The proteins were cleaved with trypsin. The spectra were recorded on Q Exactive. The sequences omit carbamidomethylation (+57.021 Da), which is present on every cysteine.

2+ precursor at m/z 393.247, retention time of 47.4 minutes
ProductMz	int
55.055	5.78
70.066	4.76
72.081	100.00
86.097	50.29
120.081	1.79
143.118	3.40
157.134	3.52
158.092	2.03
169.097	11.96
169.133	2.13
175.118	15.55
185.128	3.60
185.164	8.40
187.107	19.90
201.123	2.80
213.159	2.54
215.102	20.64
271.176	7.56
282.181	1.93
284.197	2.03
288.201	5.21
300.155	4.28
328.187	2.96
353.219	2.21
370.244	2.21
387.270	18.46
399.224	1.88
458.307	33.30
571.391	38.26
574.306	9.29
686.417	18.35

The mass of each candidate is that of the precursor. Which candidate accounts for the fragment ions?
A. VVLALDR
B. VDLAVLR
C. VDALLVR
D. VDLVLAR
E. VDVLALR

Answer: B
The b and y ion matches total 2 for A, 9 for B, 6 for C, 6 for D and 5 for E.

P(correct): 99%
Peak identities:
mz,ion
72.081,immonium V
86.097,immonium L/I
157.134,int. LA-CO
158.092,y1-NH3
175.118,y1
185.128,int. LA
185.164,int. VL-CO
187.107,a2
213.159,int. VL
215.102,b2
271.176,y2-NH3
284.197,int. LAV
288.201,y2
300.155,int. DLA
328.187,b3
370.244,y3-NH3
387.270,y3
399.224,b4
458.307,y4
571.391,y5
686.417,y6